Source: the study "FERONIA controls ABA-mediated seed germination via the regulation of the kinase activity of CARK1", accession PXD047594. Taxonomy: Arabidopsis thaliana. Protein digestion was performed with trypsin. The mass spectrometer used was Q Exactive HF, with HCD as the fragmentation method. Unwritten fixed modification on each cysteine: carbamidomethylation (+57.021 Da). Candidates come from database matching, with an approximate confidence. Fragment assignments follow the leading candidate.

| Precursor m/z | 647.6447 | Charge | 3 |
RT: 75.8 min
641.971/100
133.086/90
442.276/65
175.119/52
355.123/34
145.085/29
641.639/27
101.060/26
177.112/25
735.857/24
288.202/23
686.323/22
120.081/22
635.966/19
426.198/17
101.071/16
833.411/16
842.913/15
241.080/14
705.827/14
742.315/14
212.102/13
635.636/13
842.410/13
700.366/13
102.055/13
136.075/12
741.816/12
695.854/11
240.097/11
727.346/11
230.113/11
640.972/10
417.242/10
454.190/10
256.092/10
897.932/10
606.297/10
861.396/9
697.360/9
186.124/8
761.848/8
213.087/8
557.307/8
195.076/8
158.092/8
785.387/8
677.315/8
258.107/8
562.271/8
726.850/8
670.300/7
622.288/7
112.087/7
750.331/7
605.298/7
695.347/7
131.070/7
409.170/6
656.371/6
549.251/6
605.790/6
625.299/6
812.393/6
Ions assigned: no ion series assigned
Rank 1: unknown
Precursor neutral mass: 1939.912 Da